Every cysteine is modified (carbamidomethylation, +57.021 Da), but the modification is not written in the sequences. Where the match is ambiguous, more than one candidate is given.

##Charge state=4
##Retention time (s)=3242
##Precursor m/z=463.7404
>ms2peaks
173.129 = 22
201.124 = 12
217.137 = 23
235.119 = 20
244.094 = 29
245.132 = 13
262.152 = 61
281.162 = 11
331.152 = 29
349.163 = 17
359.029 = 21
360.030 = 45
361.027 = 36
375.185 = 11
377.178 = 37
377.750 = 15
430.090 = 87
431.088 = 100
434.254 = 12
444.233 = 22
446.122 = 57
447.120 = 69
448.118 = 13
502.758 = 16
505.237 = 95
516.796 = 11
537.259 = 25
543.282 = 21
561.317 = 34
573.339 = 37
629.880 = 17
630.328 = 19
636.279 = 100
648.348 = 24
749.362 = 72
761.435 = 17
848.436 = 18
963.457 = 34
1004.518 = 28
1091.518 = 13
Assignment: HPNIVSLQDVLMQDSR
Estimated confidence: high
Runners-up: none close
Modifications: none; Calculated monoisotopic mass: 1850.9309 Da; Explained intensity: 58%; Bonds covered: 12 of 15; From protein: Cyclin-dependent kinase 1 (CDK1, P06493); Location: 60-75; Protein's organism: Homo sapiens; Measured neutral mass: 1850.932 Da; Residues whose order the peaks leave open: H1-P2, I4-V5, S15-R16
Ions assigned: 173.129: int. SL-28, 201.124: int. SL, 217.137: int. LM-28, 235.119: b_2, 244.094: int. QD, 245.132: int. LM, 262.152: y_2, 281.162: b_5^2, 331.152: b_3-18, 349.163: b_3, 375.185: y_6^2, 377.178: y_3, 444.233: b_4-18, 502.758: b_9^2, 505.237: y_4, 537.259: y_9-18^2, 561.317: b_5, 636.279: y_5, 648.348: b_6, 749.362: y_6, 761.435: b_7, 848.436: y_7, 963.457: y_8, 1004.518: b_9, 1091.518: y_9

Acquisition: This one is from Homo sapiens. Proteins were proteolysed with trypsin. Ion dissociation was performed by HCD.